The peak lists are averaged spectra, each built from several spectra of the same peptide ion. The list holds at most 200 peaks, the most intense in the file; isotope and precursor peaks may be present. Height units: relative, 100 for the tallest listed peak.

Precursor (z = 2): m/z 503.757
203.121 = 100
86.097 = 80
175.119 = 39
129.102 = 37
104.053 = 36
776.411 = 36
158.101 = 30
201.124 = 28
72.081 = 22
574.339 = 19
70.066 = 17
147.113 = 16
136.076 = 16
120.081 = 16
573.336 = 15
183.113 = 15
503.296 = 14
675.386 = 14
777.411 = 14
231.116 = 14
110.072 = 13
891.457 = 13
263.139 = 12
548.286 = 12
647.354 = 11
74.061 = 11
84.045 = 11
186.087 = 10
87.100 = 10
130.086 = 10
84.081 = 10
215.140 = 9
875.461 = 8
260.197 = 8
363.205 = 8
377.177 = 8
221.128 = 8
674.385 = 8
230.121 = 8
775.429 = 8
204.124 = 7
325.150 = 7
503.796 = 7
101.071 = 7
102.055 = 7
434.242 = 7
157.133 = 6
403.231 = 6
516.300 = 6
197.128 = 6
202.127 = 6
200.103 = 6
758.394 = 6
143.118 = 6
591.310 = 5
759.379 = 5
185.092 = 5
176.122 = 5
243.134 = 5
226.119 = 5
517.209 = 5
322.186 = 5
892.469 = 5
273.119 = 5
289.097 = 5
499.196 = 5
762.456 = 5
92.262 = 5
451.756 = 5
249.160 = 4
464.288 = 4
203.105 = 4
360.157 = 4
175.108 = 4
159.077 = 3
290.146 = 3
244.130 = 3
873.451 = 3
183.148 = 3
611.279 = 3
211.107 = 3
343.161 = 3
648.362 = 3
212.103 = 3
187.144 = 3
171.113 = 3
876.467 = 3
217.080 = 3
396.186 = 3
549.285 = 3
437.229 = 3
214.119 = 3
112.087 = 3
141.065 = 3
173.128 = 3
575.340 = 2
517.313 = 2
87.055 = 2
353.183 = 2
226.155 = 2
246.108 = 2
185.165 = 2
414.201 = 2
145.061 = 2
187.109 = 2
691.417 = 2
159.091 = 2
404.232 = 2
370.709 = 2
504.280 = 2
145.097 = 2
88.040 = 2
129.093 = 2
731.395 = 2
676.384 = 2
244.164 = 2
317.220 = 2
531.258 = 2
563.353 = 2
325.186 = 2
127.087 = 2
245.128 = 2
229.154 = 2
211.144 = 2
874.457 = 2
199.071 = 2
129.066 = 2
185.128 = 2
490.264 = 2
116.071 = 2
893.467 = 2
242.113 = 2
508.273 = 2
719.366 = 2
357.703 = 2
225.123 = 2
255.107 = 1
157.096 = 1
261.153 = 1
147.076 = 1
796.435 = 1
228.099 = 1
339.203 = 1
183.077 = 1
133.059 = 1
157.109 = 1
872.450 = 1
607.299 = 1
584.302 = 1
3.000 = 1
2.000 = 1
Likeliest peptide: MVEVNACLK
ID confidence: 0.99
Share of listed intensity explained: 41% | Backbone bonds with an ion: 8 of 8 | Source protein: Phosphoenolpyruvate carboxylase (ppc, P00864) | Residues: 151-159 | Order not shown by the fragments: none
Identified fragments:
* 72.081 = immonium V
* 84.045 = immonium E-H2O
* 84.081 = immonium K-NH3
* 86.097 = immonium L/I
* 87.055 = immonium N
* 87.100 = immonium L/I iso1
* 102.055 = immonium E
* 104.053 = immonium M
* 129.102 = y(1)-H2O
* 130.086 = y(1)-NH3
* 147.113 = y(1)
* 203.121 = a(2)
* 204.124 = a(2) iso1
* 231.116 = b(2)
* 260.197 = y(2)
* 289.097 = NAC internal
* 325.150 = EVN-H2O internal
* 343.161 = EVN internal
* 360.157 = b(3)
* 363.205 = y(3)
* 414.201 = EVNA internal
* 434.242 = y(4)
* 531.258 = y(5)-NH3
* 548.286 = y(5)
* 549.285 = y(5) iso1
* 647.354 = y(6)
* 648.362 = y(6) iso1
* 758.394 = y(7)-H2O
* 875.461 = y(8)
* 876.467 = y(8) iso1

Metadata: Taxon: Escherichia coli. How were the ions fragmented? By HCD.